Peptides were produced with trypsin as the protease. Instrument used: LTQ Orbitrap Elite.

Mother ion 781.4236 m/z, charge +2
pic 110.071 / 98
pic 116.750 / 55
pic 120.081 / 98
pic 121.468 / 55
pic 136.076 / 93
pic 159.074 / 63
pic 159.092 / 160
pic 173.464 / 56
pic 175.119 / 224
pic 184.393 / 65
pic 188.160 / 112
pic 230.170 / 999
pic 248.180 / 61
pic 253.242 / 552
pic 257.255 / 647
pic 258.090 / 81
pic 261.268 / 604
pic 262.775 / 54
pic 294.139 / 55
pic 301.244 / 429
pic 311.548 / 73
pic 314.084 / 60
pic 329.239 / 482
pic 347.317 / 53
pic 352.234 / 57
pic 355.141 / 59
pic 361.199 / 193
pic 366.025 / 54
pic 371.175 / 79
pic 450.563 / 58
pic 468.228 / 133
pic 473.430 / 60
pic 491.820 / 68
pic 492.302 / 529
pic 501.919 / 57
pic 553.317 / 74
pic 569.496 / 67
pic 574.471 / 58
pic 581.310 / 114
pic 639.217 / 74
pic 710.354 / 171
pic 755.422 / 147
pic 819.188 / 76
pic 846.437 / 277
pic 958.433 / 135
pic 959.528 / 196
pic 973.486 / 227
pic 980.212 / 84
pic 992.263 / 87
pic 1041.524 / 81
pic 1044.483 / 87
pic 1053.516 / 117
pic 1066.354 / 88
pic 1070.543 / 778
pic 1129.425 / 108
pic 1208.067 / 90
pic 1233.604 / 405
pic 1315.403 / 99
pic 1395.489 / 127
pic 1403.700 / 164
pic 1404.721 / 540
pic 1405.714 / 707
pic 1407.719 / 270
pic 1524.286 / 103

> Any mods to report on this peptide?
Yes, record a TMT 6/10/11-plex tag on the N-terminus and carbamidomethylation on C5.

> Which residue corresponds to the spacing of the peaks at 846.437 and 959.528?
They sit 113.091 apart, and that matches leucine or isoleucine (L/I) (residue mass 113.084).

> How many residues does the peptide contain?
The peptide has 10 residues.

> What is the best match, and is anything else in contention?
[+229.1629]-VYPPC[+57.0215]LLEWR
Confidence: secure, 99%

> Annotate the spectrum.
Imm-Y	136.076
Imm-W	159.092
y1+	175.119
cleaved tag	230.170
a1+	301.244
b1+	329.239
internal PPC[+57.0215]	355.141
y2+	361.199
internal PC[+57.0215]L	371.175
internal PPC[+57.0215]L	468.228
b2+	492.302
internal PPC[+57.0215]LL	581.310
internal PPC[+57.0215]LLE	710.354
b5+	846.437
b6+	959.528
y7+	973.486
y8-NH3+	1053.516
y8+	1070.543
y9+	1233.604

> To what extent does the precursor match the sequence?
Calculated m/z 781.4236 implies an error of +0.1 ppm.

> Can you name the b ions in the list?
b1, b2, b5 and b6.

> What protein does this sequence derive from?
Myosin XV (MGAL_10B027698, A0A8B6FW72), residues 371 to 380.

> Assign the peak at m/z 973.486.
The signal at m/z 973.486 corresponds to y7+, namely the last 7 residues (PCLLEWR), charge 1+.